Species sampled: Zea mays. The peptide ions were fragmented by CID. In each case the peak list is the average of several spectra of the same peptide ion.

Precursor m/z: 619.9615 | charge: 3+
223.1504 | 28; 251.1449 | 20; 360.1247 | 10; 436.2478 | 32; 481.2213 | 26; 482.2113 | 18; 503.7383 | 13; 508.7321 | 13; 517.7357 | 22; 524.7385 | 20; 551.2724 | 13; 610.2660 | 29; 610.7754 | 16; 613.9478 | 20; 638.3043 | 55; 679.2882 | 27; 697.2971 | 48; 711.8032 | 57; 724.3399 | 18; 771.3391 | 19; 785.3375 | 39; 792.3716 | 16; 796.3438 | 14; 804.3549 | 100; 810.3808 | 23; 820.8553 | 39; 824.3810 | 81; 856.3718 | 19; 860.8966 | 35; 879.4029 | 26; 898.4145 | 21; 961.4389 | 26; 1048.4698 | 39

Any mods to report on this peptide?
Yes, record carbamidomethylation on C3.

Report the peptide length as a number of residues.
16 residues.

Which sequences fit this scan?
HIC[Carbamidomethyl]AQSISHWSDFAAK [high, 99%]

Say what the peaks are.
m/z 223.1504: a2
m/z 251.1449: b2
m/z 360.1247: internal-C[Carbamidomethyl]AQ
m/z 436.2478: y4
m/z 481.2213: y8++
m/z 482.2113: b4
m/z 508.7321: b9-H2O++
m/z 517.7357: b9++
m/z 524.7385: y9++
m/z 551.2724: y5
m/z 610.2660: b5
m/z 610.7754: b10++
m/z 613.9478: precursor-H2O+++
m/z 638.3043: y6
m/z 679.2882: b6-H2O
m/z 697.2971: b6
m/z 711.8032: b12++
m/z 724.3399: y13++
m/z 785.3375: b13++
m/z 792.3716: b7-H2O
m/z 804.3549: y14++
m/z 810.3808: b7
m/z 820.8553: b14++
m/z 824.3810: y7
m/z 856.3718: b15++
m/z 860.8966: y15++
m/z 879.4029: b8-H2O
m/z 961.4389: y8
m/z 1048.4698: y9

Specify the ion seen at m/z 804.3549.
The m/z 804.3549 peak is y14++, meaning the last 14 residues (CAQSISHWSDFAAK), charge 2+.